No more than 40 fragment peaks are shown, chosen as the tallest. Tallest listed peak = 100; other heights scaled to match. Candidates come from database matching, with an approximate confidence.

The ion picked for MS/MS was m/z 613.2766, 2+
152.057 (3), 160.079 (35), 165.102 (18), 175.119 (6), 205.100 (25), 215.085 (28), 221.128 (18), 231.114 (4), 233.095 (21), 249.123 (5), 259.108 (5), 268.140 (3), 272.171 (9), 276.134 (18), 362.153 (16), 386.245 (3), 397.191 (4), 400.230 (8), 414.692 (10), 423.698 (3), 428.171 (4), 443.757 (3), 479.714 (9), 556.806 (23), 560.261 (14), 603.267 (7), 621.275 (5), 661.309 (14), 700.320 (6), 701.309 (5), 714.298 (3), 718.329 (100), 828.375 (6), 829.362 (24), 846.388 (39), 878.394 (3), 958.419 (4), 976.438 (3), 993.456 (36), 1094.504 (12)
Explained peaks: 272.171 -> y2, 400.230 -> y3, 560.261 -> y4, 661.309 -> y5, 718.329 -> y6, 846.388 -> y7, 423.698 -> y7^2, 993.456 -> y8, 1094.504 -> y9, 233.095 -> b2, 700.320 -> y6-H2O, 701.309 -> y6-NH3, 828.375 -> y7-H2O, 829.362 -> y7-NH3, 414.692 -> y7-H2O^2, 976.438 -> y8-NH3, 215.085 -> b2-H2O, 362.153 -> b3-H2O, 205.100 -> a2, 221.128 -> int. TF-CO, 231.114 -> int. TF-H2O, 249.123 -> int. TF, 276.134 -> int. FQ
Proposed sequence: MTFQGTC[+57.0215]QRP (prob. 0.99)
Chemical formula: C50H80N16O16S2
Intensity explained: 75%
Cleavages seen: 8 of 9
Source protein: Lipoprotein (SPO2776, Q5LPS3)
Organism: Ruegeria pomeroyi
Precursor neutral mass: 1224.539 Da
Order taken from the database: R9-P10

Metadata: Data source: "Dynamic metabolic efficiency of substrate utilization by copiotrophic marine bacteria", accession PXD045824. The study covers Alteromonas macleodii and Ruegeria pomeroyi DSS-3. Experimental condition: strain: DSS-3; material: cells; medium: glucose + acetate. Proteins were proteolysed with trypsin. Instrument = Orbitrap Fusion.